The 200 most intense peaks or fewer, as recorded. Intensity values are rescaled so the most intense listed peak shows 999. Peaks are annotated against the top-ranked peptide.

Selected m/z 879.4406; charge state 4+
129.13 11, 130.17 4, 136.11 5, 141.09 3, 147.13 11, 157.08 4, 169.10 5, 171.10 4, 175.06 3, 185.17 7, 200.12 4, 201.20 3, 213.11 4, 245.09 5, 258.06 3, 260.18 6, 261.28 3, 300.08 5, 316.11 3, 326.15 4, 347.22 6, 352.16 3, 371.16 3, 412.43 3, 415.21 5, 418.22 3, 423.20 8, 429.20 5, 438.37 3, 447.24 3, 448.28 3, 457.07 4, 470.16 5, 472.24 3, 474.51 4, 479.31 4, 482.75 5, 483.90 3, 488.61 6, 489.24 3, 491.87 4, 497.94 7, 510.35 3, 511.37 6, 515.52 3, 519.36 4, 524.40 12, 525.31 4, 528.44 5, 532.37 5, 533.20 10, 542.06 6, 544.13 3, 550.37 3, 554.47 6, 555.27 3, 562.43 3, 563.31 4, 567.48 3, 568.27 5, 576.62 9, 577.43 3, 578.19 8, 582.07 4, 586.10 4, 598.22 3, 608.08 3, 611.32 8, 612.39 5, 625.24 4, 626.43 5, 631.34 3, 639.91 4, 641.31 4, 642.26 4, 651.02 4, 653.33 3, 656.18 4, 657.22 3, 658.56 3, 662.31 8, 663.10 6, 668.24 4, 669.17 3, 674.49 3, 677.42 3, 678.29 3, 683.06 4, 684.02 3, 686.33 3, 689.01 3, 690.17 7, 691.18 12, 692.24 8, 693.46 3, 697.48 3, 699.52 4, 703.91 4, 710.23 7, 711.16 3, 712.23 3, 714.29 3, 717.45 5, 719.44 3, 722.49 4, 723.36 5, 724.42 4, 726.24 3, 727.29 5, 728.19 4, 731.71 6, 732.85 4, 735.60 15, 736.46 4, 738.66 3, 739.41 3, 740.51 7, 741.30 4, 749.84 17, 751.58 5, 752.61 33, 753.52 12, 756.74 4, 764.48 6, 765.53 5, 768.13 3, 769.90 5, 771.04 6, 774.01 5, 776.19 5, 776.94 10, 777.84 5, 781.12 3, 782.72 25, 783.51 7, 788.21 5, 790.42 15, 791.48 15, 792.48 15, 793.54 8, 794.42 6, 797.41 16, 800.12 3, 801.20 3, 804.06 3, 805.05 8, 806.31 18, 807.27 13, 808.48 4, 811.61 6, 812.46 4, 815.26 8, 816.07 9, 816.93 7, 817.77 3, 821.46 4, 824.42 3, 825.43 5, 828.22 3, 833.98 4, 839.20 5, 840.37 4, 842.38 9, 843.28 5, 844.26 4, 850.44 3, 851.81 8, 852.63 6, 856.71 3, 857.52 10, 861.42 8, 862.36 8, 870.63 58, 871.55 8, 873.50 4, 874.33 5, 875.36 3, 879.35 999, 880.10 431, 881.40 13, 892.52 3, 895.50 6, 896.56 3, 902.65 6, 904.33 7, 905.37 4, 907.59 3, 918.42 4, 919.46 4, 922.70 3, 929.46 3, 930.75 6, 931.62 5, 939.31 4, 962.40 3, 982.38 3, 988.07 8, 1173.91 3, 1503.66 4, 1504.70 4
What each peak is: 147.13 (y1 +K), 347.22 (y3 +TV), 418.22 (y4 +A), 662.31 (y6 +PF), 962.40 (y9 +GEN), 752.61 (y14²⁺), 902.65 (y17²⁺ +TAK), 988.07 (y19²⁺ +NG), 782.72 (y23³⁺), 811.61 (y24³⁺ +S), 169.10 (b2 +AP), 511.37 (b5 +VSR), 723.36 (b7 +PD), 895.50 (b9 +AT), 735.60 (b15²⁺), 771.04 (b16²⁺ +A), 870.63 (b27³⁺), 129.13 (y1-H2O), 141.09 (a2), 896.56 (b9 13C)
Proposed peptides: {"APVSRPDATSTSPSDANGTAKPPFLSGENPFATVK": "99%"}
Calculated mass: 3513.7376 Da; Bond coverage: 16 of 34; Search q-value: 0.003; Protein: BAR/IMD domain-containing adapter protein 2-like 1 (Baiap2l1, Q9DBJ3); Observed mass: 3513.733 Da; Order not shown by the fragments: A1-P2, V3-R5, P6-D7, A8-T9, S10-T11, P13-D15, N17-G18, T19-K21, P22-S26, E28-N29, P30-F31, T33-V34

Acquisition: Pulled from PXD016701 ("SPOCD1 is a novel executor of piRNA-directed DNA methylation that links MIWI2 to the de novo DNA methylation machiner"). The material is from Mus musculus. Digested with trypsin. Peptides were fragmented with HCD and the spectra were recorded on Orbitrap Fusion Lumos. Fragments were measured at unit resolution, so match them within 0.5 m/z.